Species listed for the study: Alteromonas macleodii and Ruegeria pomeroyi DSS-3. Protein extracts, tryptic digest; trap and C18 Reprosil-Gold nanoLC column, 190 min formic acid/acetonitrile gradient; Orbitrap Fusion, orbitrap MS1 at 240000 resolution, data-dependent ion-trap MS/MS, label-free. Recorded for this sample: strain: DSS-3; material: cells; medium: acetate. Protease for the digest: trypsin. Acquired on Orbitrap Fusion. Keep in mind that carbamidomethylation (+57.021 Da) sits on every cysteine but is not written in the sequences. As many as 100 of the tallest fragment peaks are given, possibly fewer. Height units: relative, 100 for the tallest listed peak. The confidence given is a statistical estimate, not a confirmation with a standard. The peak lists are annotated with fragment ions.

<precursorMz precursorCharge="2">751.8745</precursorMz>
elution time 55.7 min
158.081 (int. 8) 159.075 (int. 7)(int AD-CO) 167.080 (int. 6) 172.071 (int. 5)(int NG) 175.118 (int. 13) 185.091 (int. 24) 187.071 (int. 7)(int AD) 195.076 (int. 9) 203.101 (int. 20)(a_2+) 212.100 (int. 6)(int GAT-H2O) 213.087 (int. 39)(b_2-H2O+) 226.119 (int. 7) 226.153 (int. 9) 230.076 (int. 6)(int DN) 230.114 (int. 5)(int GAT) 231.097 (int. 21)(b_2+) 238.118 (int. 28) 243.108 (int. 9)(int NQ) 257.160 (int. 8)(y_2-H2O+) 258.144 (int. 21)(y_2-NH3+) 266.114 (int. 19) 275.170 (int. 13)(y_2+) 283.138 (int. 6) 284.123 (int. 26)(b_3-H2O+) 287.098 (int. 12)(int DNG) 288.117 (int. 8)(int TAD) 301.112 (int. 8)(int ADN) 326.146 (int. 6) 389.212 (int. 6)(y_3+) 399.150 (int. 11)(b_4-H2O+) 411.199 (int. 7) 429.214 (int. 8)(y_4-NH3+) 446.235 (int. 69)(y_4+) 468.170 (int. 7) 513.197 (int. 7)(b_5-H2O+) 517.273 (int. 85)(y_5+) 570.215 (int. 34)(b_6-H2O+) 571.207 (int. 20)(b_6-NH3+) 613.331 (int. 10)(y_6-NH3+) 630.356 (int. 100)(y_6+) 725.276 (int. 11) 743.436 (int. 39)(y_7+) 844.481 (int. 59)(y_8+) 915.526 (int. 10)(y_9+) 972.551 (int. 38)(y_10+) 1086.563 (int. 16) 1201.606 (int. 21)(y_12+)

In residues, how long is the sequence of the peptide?
15 residues.

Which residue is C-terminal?
Lysine [K].

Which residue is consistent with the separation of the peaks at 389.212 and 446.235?
Gap: 57.023 | Match: glycine (G) | Residue mass: 57.021

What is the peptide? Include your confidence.
ETADNGATILAGNQK (confidence 99%)

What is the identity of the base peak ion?
The annotation at m/z 630.356 is y_6+, which stands for the last 6 residues (LAGNQK), charge 1+.